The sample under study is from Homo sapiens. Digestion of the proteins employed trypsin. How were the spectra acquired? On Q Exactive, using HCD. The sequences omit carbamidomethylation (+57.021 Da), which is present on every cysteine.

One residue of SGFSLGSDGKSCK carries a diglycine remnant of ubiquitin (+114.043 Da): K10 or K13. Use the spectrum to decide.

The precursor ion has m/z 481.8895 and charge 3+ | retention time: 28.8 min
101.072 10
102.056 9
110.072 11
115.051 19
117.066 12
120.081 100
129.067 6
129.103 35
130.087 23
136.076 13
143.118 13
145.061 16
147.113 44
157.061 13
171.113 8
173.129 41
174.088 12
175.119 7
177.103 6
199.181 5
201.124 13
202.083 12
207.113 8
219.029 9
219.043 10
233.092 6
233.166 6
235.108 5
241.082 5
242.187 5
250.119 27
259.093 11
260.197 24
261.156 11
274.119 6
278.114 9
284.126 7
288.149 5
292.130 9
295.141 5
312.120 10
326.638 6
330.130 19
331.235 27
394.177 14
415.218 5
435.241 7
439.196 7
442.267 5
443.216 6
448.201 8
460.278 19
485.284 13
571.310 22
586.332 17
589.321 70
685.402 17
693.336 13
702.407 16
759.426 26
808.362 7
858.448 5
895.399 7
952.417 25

Checked against y1 at 147.113 and y3 at 394.177: K10 fits, no fit for K13. The peptide is SGFSLGSDGK(+114.04)SCK, with the modification on K10.

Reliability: 0.99
What each peak is: 117.07 a2; 120.08 immonium F; 129.10 y1-H2O; 130.09 y1-NH3; 145.06 b2; 147.11 y1; 274.12 b3-H2O; 292.13 b3; 394.18 y3; 439.20 y7-H2O++; 448.20 y7++; 693.34 y5; 895.40 y7; 952.42 y8